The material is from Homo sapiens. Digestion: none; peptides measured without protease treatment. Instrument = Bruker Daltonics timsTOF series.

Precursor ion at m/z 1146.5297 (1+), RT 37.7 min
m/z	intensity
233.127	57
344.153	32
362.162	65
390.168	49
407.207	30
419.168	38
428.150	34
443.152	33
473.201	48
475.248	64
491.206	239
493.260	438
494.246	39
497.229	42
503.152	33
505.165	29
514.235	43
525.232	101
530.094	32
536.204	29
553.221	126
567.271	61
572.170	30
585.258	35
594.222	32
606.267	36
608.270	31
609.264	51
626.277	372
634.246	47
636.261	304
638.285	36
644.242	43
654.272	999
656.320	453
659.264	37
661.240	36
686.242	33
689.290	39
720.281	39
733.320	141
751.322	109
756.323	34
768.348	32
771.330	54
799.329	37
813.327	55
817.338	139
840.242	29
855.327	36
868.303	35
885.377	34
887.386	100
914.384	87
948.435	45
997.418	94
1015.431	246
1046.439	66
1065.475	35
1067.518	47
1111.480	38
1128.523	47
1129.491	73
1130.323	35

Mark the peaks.
y4 493.260
y5 +Y 656.320
y7 +YE 948.435
b3 +TPY 362.162
b4 +E 491.206
b5 +Y 654.272
b6 +P 751.322
b7 +Y 914.384
b8 +T 1015.431
y4-H2O 475.248
b4-H2O 473.201
b5-H2O 636.261
b6-H2O 733.320
b8-H2O 997.418
a5 626.277
parent-H2O 1128.523
parent-NH3 1129.491
internal PYE 390.168
internal YPYT 525.232
internal PYEY 553.221
internal PYEYPY 813.327

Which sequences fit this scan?
  TPYEYPYTL | 0.99

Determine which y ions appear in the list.
y4, y5 and y7.

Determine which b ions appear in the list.
b3, b4, b5, b6, b7 and b8.